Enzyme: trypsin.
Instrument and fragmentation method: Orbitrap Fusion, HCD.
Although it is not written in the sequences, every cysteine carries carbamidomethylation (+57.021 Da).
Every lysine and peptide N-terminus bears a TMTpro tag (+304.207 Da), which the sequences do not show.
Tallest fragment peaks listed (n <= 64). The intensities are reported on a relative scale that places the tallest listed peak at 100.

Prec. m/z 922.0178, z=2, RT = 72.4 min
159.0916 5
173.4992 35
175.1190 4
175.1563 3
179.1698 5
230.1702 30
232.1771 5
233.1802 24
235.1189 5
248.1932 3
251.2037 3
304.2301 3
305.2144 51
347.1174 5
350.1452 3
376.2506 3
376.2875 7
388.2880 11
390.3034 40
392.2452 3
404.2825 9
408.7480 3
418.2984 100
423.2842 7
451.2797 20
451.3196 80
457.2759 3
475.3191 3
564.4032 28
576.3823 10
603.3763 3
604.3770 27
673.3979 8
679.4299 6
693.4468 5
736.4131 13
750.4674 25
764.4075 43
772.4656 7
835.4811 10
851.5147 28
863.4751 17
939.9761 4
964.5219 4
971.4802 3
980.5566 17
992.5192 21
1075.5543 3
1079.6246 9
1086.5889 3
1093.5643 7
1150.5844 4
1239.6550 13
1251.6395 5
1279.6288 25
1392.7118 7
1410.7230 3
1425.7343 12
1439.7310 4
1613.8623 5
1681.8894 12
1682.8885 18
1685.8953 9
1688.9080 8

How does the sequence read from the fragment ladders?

Neutral mass 1842.021 Da (precursor m/z 922.0178, 2+).

y series, C-terminal end first, starting from the mass of water plus a proton (19.018):
y1 451.3196: +432.3018 = K(+304.21)
y2 564.4032: +113.0836 = L/I
y3 693.4468: +129.0436 = E
y4 750.4674: +57.0206 = G
y5 851.5147: +101.0473 = T
y6 980.5566: +129.0419 = E
y7 1079.6246: +99.0680 = V
y8 1239.6550: +160.0304 = C(+57.02)
y9 1425.7343: +186.0793 = W
Subtract the last y ion from the whole peptide (MH+): 417.29 = L/I with the terminal +304.21

Series: b; read from: N-terminus; start: a proton (1.007):
b1 418.2984: +417.2911 = L/I with the terminal +304.21
b2 604.3770: +186.0786 = W
b3 764.4075: +160.0305 = C(+57.02)
b4 863.4751: +99.0676 = V
b5 992.5192: +129.0441 = E
b6 1093.5643: +101.0451 = T
b7 1150.5844: +57.0201 = G
b8 1279.6288: +129.0444 = E
b9 1392.7118: +113.0830 = L/I
From the last b ion to the whole peptide (MH+ - H2O): 432.31 = K(+304.21)

Result: LWCVETGEIK, 1842.021 Da (calculated). The ladders do not distinguish L from I.

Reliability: 99%
Identified fragments:
* 451.32 = y1
* 564.40 = y2
* 693.45 = y3
* 750.47 = y4
* 851.51 = y5
* 980.56 = y6
* 1079.62 = y7
* 1239.66 = y8
* 1425.73 = y9
* 418.30 = b1
* 604.38 = b2
* 764.41 = b3
* 863.48 = b4
* 992.52 = b5
* 1093.56 = b6
* 1150.58 = b7
* 1279.63 = b8
* 1392.71 = b9
* 1075.55 = b6-H2O
* 390.30 = a1
* 576.38 = a2
* 736.41 = a3
* 835.48 = a4
* 964.52 = a5
* 1251.64 = a8
* 347.12 = WC internal
* 159.09 = immonium W
* 305.21 = whole tag